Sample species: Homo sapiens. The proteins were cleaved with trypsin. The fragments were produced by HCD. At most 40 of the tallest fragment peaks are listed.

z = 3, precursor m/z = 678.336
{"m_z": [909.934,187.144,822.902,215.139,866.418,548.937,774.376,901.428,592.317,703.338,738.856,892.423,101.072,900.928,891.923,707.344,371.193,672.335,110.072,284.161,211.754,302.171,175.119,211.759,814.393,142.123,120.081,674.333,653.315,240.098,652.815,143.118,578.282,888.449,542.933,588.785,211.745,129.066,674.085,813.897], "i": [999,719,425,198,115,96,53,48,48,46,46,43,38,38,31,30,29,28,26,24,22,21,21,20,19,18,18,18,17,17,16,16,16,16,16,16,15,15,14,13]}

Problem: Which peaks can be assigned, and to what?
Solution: 101.072 (imm. Q), 175.119 (y1), 187.144 (a2), 215.139 (b2), 284.161 (b3-H2O), 302.171 (b3), 371.193 (b4-H2O), 588.785 (y11(2+)), 592.317 (y5), 652.815 (y12(2+)), 653.315 (y12(2+) iso1), 672.335 (precursor-H2O(3+)), 703.338 (y13(2+)), 707.344 (y6), 738.856 (y14(2+)), 774.376 (y15(2+)), 813.897 (y16-H2O(2+)), 814.393 (y16-NH3(2+)), 822.902 (y16(2+)), 866.418 (y17(2+)), 900.928 (y18-H2O(2+)), 901.428 (y18-H2O(2+) iso1), 909.934 (y18(2+))

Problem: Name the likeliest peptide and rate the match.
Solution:
1. TISSPAATQASVPDDSSSRR | 0.99

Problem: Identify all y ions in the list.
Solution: y1, y5, y6, y11, y12, y13, y14, y15, y16, y17 and y18.

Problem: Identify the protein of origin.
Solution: Zinc finger protein 835 (ZNF835, Q9Y2P0), residues 63 to 82.